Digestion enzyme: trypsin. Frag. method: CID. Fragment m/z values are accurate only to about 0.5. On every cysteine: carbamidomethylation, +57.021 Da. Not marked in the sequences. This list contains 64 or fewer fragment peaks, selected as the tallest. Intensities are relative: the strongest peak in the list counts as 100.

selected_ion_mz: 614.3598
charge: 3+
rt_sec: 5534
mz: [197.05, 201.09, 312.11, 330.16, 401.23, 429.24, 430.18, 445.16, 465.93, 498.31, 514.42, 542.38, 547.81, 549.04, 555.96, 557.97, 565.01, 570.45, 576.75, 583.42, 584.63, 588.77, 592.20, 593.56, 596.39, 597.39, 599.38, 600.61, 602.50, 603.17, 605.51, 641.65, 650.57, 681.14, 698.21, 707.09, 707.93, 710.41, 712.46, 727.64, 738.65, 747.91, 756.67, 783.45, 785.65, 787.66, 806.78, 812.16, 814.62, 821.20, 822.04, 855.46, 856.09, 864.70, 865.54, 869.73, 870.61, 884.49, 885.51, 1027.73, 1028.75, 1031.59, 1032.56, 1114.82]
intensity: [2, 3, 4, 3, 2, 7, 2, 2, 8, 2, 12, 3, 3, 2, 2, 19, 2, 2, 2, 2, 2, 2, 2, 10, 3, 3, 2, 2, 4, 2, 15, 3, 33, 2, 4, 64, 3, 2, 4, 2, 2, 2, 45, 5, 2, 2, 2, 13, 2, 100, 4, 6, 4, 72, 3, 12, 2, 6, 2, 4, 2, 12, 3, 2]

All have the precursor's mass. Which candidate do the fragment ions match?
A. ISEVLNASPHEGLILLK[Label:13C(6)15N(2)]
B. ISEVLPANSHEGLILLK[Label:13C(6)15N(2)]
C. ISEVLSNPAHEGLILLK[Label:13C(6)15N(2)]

It's A: ISEVLNASPHEGLILLK[Label:13C(6)15N(2)]. In terms of matched b and y ions, the counts are 18 for A, 12 for B and 11 for C.

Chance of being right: 0.99
Peak labels:
- b2, 201.09
- b3-H2O, 312.11
- b3, 330.16
- b4, 429.24
- b4 M+1, 430.18
- y9²⁺, 514.42
- b5, 542.38
- y10²⁺, 557.97
- y11²⁺, 593.56
- y12²⁺, 650.57
- y13²⁺, 707.09
- b7-NH3, 710.41
- y14²⁺, 756.67
- b15²⁺, 787.66
- y15-H2O²⁺, 812.16
- y15²⁺, 821.20
- y16²⁺, 864.70
- y9, 1027.73
- y9 M+1, 1028.75
- b10-NH3, 1031.59
- b10-NH3 M+1, 1032.56